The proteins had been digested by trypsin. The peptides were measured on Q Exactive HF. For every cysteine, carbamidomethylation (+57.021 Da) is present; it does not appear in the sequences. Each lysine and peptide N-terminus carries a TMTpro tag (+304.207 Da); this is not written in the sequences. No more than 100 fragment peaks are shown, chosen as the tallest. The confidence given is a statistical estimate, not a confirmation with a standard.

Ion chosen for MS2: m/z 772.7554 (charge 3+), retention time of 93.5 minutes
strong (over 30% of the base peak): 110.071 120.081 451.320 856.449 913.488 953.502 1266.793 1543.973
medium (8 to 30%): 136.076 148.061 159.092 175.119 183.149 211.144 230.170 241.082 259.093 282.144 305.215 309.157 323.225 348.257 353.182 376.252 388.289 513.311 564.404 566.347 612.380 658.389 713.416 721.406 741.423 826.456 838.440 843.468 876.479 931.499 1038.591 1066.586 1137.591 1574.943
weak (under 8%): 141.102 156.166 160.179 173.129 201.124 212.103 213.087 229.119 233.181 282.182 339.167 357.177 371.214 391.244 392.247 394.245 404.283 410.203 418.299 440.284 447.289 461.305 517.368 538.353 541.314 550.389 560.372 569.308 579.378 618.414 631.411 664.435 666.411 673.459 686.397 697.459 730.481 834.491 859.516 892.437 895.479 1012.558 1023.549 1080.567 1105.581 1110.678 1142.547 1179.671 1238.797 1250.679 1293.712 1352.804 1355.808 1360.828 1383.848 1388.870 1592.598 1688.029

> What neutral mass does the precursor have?
It comes to 2315.244 Da, via (m/z − 1.00728) × 3.

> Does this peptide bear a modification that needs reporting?
No, none to report.

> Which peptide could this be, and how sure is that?
AHVEDPLLGGFYFDK
P(correct): 99%

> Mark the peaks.
856.449: b5
451.320: y1
953.502: b6
110.071: imm. H
120.081: imm. F
513.311: b2
305.215: tag ion
713.416: y3
136.076: imm. Y
1066.586: b7
566.347: y2
1137.591: y7
876.479: y4
183.149: internal PL-CO
1038.591: a7
838.440: b5-H2O
612.380: b3
348.257: a1
376.252: b1
741.423: b4
211.144: internal PL
1293.712: b10
201.124: internal VE-CO
1080.567: y6
371.214: b4++
213.087: internal DP
1179.671: b8
1023.549: y5
1250.679: y8
229.119: internal VE

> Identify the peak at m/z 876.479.
m/z 876.479 represents y4, namely the last 4 residues (YFDK), charge 1+.

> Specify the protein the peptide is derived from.
A-kinase anchor protein 6 (Akap6, Q9WVC7), residues 1490 to 1504.

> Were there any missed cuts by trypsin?
No missed cleavages.